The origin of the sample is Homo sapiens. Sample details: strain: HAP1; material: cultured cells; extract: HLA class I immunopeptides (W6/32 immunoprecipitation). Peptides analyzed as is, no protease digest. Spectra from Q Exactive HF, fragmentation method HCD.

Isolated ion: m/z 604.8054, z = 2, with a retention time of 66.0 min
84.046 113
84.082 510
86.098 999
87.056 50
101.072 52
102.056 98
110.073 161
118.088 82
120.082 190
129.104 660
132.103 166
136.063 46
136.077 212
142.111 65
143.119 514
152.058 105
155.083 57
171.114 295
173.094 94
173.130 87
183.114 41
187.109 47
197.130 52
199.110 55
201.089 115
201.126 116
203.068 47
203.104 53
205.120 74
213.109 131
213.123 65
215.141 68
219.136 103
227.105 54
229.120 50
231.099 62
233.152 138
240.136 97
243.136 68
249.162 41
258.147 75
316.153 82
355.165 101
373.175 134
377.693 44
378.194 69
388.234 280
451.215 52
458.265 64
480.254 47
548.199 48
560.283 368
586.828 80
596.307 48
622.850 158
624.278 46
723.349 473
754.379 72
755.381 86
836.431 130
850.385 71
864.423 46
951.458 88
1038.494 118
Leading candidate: GLSDLYGDNRV (confidence 0.99)
Chemical formula: C51H81N15O19
Theoretical neutral mass: 1207.5833 Da
Error: +10.7 ppm
Cleavages seen: 7 of 10
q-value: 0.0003
Source protein: Suppressor of fused homolog (SUFU, Q9UMX1)
Species: Homo sapiens
Order taken from the database: G1-L2, G7-D8, N9-R10
Interpreted peaks: 118.09 y1, 388.23 y3, 560.28 y5, 723.35 y6, 836.43 y7, 951.46 y8, 1038.49 y9, 171.11 b2, 258.15 b3, 373.18 b4, 240.14 b3-18, 355.17 b4-18, 143.12 a2, 173.13 internal-LS-28, 183.11 internal-LS-18, 201.13 internal-LS, 203.07 internal-SD, 229.12 internal-DL, 316.15 internal-LSD, 86.10 immonium L/I, 87.06 immonium N, 136.08 immonium Y